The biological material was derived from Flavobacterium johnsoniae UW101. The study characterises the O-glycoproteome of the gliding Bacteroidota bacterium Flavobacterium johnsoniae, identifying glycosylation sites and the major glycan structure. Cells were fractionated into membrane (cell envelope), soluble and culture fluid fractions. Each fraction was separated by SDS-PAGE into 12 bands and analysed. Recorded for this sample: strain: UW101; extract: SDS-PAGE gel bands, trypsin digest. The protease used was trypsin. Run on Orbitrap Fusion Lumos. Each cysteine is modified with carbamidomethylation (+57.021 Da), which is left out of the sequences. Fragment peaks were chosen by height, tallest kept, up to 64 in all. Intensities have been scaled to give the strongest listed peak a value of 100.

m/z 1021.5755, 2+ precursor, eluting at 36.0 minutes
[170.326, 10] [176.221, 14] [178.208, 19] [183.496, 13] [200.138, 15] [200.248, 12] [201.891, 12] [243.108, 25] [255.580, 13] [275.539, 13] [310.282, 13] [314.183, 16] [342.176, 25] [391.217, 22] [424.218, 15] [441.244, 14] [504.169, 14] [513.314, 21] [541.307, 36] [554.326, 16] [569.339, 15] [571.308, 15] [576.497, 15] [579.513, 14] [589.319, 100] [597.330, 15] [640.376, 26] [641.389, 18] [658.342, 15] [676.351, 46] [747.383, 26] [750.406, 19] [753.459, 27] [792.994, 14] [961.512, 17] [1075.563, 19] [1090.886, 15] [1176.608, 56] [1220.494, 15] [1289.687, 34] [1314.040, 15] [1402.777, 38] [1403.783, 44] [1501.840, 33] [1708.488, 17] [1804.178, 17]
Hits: {"AKGGQVVLLTNTLASPTTE[Methyl]K": "fairly high"}
Modifications: methylation on E19
Molecular formula: C89H156N24O30
Theoretical neutral mass: 2041.1419 Da
Explained intensity: 64%
Bond coverage: 12 of 19
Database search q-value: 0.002
Protein's organism: Flavobacterium johnsoniae
Residues the ladder does not order: A1-K2, Q5-V6, T12-L13, P16-T17, T18-K20
Matched peaks:
- b2, 200.138
- internal-GGQ, 243.108
- b4, 314.183
- internal-GGQV, 342.176
- y3, 391.217
- a6, 513.314
- b6, 541.307
- y5-H2O, 571.308
- y5, 589.319
- b7, 640.376
- y6-H2O, 658.342
- y6, 676.351
- y7, 747.383
- b8, 753.459
- y9, 961.512
- y10, 1075.563
- y11, 1176.608
- y12, 1289.687
- y13, 1402.777
- y13 iso1, 1403.783
- y14, 1501.840